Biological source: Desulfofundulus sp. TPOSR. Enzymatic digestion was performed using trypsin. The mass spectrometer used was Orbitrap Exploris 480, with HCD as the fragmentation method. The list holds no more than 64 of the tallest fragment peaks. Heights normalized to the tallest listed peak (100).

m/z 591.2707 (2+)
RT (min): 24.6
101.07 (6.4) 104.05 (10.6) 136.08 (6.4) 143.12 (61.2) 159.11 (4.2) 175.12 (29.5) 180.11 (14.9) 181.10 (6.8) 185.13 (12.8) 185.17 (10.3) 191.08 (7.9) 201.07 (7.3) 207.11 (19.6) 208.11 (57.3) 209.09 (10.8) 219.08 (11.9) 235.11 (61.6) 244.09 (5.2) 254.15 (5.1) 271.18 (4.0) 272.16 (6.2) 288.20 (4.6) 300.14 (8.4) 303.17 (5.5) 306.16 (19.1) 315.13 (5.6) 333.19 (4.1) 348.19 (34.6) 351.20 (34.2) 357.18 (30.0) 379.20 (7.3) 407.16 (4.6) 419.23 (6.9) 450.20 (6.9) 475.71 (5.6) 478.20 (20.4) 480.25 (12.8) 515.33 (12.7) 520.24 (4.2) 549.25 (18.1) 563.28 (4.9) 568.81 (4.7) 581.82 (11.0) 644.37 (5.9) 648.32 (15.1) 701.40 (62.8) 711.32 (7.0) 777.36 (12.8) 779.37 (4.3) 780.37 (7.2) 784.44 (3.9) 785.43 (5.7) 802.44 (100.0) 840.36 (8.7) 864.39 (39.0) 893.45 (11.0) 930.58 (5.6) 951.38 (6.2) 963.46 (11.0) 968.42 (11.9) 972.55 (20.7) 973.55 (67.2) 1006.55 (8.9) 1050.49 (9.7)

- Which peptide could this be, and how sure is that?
  MSVSEVAGDMR
Chance of being right: 99%

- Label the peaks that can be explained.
  y1 +R = 175.12, y2 +M = 306.16, y5 +AGD = 549.25, y6 +V = 648.32, y7 +E = 777.36, y8 +S = 864.39, y9 +V = 963.46, y10 +S = 1050.49, b2 +MS = 219.08, b2-H2O = 201.07, b3-H2O = 300.14, a2 = 191.08, AGD internal = 244.09, EVAG internal = 357.18, immonium M = 104.05

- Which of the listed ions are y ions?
  y1, y2, y5, y6, y7, y8, y9 and y10.